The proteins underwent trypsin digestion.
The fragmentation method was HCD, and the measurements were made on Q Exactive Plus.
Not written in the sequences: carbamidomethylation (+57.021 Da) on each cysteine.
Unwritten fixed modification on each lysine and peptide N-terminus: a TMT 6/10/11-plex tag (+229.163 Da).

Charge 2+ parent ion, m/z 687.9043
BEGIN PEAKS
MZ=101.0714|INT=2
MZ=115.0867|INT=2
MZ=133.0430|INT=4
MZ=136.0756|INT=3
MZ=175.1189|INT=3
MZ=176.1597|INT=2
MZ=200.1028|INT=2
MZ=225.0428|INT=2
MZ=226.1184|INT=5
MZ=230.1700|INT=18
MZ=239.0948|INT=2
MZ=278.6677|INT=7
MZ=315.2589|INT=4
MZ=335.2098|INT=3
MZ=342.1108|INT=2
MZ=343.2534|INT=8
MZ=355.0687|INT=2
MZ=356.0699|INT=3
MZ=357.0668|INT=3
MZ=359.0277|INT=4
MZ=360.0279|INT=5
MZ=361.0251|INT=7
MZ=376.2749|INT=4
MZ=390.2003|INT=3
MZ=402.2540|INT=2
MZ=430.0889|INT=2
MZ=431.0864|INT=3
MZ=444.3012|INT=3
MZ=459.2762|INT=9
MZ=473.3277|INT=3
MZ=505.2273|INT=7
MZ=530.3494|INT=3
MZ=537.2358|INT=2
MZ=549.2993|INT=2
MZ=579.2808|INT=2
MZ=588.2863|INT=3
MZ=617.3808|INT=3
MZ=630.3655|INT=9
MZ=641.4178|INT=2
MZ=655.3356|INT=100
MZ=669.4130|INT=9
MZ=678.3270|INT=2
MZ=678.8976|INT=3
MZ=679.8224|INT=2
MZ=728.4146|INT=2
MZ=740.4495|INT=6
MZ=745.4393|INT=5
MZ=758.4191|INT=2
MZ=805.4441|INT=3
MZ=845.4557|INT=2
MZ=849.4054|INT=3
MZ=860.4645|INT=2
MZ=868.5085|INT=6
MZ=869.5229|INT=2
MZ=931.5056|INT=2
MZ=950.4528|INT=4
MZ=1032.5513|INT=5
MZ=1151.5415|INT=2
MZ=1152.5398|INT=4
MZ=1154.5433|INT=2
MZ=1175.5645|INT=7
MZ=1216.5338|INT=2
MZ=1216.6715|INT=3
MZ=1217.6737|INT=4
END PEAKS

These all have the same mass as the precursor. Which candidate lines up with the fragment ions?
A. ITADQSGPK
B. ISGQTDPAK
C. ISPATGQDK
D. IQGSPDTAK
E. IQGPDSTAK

Candidate A. In terms of matched b and y ions, the counts are 13 for A, 3 for B, 3 for C, 3 for D and 3 for E.

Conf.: 99%
Explained peaks: y1 +K at 376.2749; y2 +P at 473.3277; y3 +G at 530.3494; y4 +S at 617.3808; y5 +Q at 745.4393; y6 +D at 860.4645; y7 +A at 931.5056; y8 +T at 1032.5513; b1 +I at 343.2534; b2 +T at 444.3012; b4 +AD at 630.3655; b5 +Q at 758.4191; b6 +S at 845.4557; y5-NH3 at 728.4146; a1 at 315.2589; precursor-H2O++ at 678.8976; Imm-Q at 101.0714; whole tag at 230.1700